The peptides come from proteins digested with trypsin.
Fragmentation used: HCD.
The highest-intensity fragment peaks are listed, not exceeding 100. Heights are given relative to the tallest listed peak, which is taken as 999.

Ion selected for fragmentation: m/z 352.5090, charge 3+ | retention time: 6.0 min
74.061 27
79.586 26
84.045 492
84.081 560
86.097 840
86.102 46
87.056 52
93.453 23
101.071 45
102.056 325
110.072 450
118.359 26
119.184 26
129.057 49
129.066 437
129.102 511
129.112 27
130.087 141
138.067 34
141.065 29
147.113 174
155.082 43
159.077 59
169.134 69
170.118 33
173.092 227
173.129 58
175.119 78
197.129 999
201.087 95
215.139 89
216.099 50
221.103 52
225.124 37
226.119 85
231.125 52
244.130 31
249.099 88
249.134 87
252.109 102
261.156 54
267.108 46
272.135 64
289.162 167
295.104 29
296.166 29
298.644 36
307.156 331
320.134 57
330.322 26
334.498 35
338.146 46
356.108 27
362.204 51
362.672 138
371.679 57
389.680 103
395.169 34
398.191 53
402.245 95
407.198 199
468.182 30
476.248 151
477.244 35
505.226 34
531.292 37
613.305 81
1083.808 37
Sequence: EIAEHNTNK
Chance of being right: 0.99
Modified residues: none
Formula: C43H70N14O17
Calculated mass: 1054.5043 Da
Precursor error: +0.8 ppm
Backbone bonds with an ion: 7 of 8
Precursor neutral mass: 1054.505 Da
Assignments:
86.097 immonium L/I
84.081 immonium K-17
129.102 y1-18
84.045 immonium E-18
110.072 immonium H
307.156 y5^2+
102.056 a1
173.092 y3-17^2+
407.198 y7^2+
147.113 y1
476.248 y4
130.087 y1-17
362.672 y6-18^2+
252.109 internal HN
201.087 internal AE
215.139 a2
249.099 internal EH-18
613.305 y5
371.679 y6^2+
320.134 internal AEH-18
261.156 y2
398.191 b7^2+
87.056 immonium N
362.204 y3
216.099 internal NT
267.108 internal EH
338.146 internal AEH
225.124 b2-18
298.644 y5-17^2+
244.130 y2-17
74.061 y1^2+